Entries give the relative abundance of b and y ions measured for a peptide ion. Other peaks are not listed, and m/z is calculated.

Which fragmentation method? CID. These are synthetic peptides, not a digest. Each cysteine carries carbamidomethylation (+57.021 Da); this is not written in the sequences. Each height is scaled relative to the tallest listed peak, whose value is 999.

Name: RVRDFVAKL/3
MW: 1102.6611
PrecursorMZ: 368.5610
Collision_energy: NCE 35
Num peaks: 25
128.592 1 b2²⁺
132.102 99 y1
166.121 1 y3²⁺
206.643 16 b3²⁺
215.655 58 y4²⁺
256.177 9 b2
260.197 17 y2
264.156 296 b4²⁺
289.189 2 y5²⁺
331.234 238 y3
337.690 23 b5²⁺
346.703 12 y6²⁺
387.224 59 b6²⁺
412.278 6 b3
422.743 328 b7²⁺
424.753 3 y7²⁺
430.302 32 y4
474.287 6 y8²⁺
486.791 999 b8²⁺
527.305 50 b4
577.371 50 y5
674.373 3 b5
692.398 2 y6
773.442 2 b6
844.479 2 b7

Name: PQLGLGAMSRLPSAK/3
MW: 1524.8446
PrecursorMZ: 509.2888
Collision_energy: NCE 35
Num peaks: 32
147.113 3 y1
218.150 3 y2
226.119 132 b2
258.163 1 y5²⁺
305.182 2 y3
336.214 1 y6²⁺
339.203 45 b3
396.224 5 b4
402.235 18 y4
445.250 13 y8²⁺
480.768 10 y9²⁺
506.274 1 b10²⁺
515.319 5 y5
562.816 8 b11²⁺
565.821 29 y11²⁺
566.330 29 b6
594.332 357 y12²⁺
611.342 4 b12²⁺
637.367 9 b7
650.874 999 y13²⁺
654.858 9 b13²⁺
690.377 30 b14²⁺
714.903 202 y14²⁺
758.452 14 y7
768.407 2 b8
855.439 1 b9
889.492 11 y8
960.530 1 y9
1011.540 1 b10
1017.551 4 y10
1124.625 3 b11
1187.656 1 y12

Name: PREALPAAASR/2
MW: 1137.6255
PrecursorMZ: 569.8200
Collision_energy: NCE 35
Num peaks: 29
175.119 133 y1
238.135 44 y5²⁺
254.161 387 b2
262.151 40 y2
284.166 11 b5²⁺
286.661 15 y6²⁺
332.692 81 b6²⁺
333.188 81 y3
343.203 22 y7²⁺
368.211 62 b7²⁺
383.204 145 b3
403.730 248 b8²⁺
404.225 248 y4
439.248 119 b9²⁺
443.243 14 y9²⁺
454.241 127 b4
475.262 67 y5
521.294 267 y10²⁺
567.325 1 b5
572.315 59 y6
664.378 47 b6
685.399 233 y7
735.415 169 b7
756.436 514 y8
806.452 282 b8
877.489 296 b9
885.479 999 y9
964.521 219 b10
1041.580 1 y10

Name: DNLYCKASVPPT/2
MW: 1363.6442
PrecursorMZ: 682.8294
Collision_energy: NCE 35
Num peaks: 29
217.118 62 y2
230.077 6 b2
314.171 660 y3
343.161 17 b3
350.205 3 y7²⁺
413.239 11 y4
430.221 7 y8²⁺
433.197 1 b7²⁺
500.271 11 y5
506.225 16 b4
511.752 14 y9²⁺
526.247 5 b9²⁺
568.294 29 y10²⁺
571.309 15 y6
574.774 21 b10²⁺
623.300 195 b11²⁺
625.316 91 y11²⁺
666.255 27 b5
699.404 14 y7
794.350 10 b6
859.434 36 y8
865.387 12 b7
952.419 17 b8
1022.498 26 y9
1051.488 999 b9
1135.582 4 y10
1148.541 13 b10
1245.593 4 b11
1249.625 1 y11

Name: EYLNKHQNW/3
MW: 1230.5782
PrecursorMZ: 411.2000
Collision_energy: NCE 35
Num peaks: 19
205.097 228 y1
293.113 7 b2
319.140 17 y2
356.680 77 y5²⁺
393.201 999 b6²⁺
413.701 175 y6²⁺
447.199 7 y3
457.230 30 b7²⁺
470.243 264 y7²⁺
514.251 396 b8²⁺
520.240 3 b4
584.258 20 y4
648.335 1 b5
712.353 2 y5
785.394 1 b6
826.395 2 y6
913.453 2 b7
939.480 1 y7
1027.496 7 b8